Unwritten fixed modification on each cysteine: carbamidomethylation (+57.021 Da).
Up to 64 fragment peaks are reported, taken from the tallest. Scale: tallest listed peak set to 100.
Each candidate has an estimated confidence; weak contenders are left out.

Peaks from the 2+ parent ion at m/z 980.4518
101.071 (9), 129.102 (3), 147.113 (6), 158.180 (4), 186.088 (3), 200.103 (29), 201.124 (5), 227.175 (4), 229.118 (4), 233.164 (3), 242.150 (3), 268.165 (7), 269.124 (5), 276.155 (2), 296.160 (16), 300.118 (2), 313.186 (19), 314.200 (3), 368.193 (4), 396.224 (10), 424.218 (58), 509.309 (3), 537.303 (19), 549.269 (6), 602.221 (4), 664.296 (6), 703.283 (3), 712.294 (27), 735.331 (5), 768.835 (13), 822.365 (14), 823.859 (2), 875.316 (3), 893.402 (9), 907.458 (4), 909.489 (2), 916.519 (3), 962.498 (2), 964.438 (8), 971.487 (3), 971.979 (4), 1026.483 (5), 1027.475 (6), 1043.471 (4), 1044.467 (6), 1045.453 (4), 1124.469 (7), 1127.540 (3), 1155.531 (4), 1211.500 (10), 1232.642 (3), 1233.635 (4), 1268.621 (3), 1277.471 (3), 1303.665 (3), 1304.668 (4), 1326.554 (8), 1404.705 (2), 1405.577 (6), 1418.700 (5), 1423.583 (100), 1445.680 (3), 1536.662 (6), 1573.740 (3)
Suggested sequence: (pyro)-QLAQLPDSCAASADCLEK (good, 90%)
Calculated mass: 1958.8714 Da
Matched peaks:
ion	m/z
y1+	147.113
y2+	276.155
y4+	549.269
y5+	664.296
y6+	735.331
y7+	822.365
y8+	893.402
y9+	964.438
y10+	1124.469
y11+	1211.500
y13+	1423.583
y13++	712.294
y14+	1536.662
y14++	768.835
b3+	296.160
b4+	424.218
b5+	537.303
y1-H2O+	129.102
y13-H2O+	1405.577
y13-H2O++	703.283
y15-H2O++	823.859
a3+	268.165
a4+	396.224
a5+	509.309
int AQ	200.103
int QL	242.150
int PDS	300.118
int LAQ	313.186
int PDSCAA	602.221
immonium Q	101.071

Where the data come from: enzyme=trypsin. The instrument in this experiment was Orbitrap Exploris 480; ions were fragmented by HCD.